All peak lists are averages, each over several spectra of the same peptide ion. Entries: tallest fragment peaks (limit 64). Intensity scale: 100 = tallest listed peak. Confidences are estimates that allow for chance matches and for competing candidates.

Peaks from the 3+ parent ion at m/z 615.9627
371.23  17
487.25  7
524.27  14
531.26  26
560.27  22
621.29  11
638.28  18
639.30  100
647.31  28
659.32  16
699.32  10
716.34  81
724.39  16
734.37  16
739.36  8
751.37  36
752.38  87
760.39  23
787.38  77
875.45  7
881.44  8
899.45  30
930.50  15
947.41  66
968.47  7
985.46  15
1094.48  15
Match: HSTVVDIFC[Carbamidomethyl]AGQC[Carbamidomethyl]PVR
Probability correct: 99%
Mods: carbamidomethylation on C9 and carbamidomethylation on C13
Molecular formula: C78H124N24O24S2
Monoisotopic mass: 1844.8662 Da
Matched intensity: 76%
Residues whose order the peaks leave open: H1-V5, P14-R16
Fragment matches: [(371.23, "y3"), (524.27, "b5"), (531.26, "y4"), (621.29, "b6-H2O"), (639.30, "b6"), (659.32, "y5"), (699.32, "y6-NH3"), (716.34, "y6"), (724.39, "a7"), (734.37, "b7-H2O"), (752.38, "b7"), (787.38, "y7"), (881.44, "b8-H2O"), (899.45, "b8"), (947.41, "y8"), (1094.48, "y9")]

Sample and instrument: Sample: Zea mays. Fragmentation used: CID.